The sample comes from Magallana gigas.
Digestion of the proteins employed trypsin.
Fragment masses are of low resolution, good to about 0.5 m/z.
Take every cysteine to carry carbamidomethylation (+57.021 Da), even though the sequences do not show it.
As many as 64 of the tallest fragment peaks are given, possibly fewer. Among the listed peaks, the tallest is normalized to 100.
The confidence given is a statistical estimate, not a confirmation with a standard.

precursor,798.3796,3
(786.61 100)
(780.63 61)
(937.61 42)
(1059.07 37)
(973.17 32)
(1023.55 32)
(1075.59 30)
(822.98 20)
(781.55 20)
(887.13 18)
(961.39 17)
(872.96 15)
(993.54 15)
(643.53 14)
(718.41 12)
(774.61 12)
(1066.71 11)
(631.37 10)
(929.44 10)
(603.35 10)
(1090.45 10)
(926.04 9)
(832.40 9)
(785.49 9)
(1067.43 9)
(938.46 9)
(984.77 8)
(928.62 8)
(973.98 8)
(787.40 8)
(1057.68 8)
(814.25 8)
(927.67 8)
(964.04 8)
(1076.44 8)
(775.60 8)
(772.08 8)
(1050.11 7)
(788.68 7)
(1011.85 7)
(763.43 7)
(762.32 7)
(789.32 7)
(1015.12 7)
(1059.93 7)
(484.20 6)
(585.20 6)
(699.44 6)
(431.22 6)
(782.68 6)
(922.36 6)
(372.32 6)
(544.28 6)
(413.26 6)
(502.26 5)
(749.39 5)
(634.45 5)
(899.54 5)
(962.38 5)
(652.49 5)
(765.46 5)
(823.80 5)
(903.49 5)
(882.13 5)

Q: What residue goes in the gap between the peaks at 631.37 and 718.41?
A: The observed gap, 87.04, agrees with the residue mass of serine (S), 87.03.

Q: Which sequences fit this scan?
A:
1. EFATATKPQNNTEENSSTAQPK - 99%

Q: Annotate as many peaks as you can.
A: 372.32 is y(3), 431.22 is b(4)-H2O, 502.26 is b(5)-H2O, 544.28 is y(5), 603.35 is b(6)-H2O, 631.37 is y(6), 652.49 is b(12)++, 718.41 is y(7), 749.39 is b(7), 774.61 is y(14)++, 822.98 is y(15)++, 832.40 is y(8), 872.96 is b(16)-H2O++, 882.13 is b(16)++, 887.13 is y(16)++, 928.62 is y(17)-H2O++, 937.61 is y(17)++, 961.39 is y(9), 962.38 is y(9) isotope, 973.17 is y(18)++, 1023.55 is y(19)++, 1059.07 is y(20)++, 1066.71 is b(20)-H2O++, 1075.59 is b(20)++, 1090.45 is y(10)

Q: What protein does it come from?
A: C-jun-amino-terminal kinase-interacting protein 4 (CGI_10006022, K1P9J9), residues 311 to 332; the same sequence is also encoded elsewhere (other genes: 3).

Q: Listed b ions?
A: b7, b12, b16 and b20.

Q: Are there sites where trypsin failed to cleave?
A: Count: 0.

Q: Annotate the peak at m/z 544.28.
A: What appears at m/z 544.28 is y(5), namely the last 5 residues (TAQPK), charge 1+.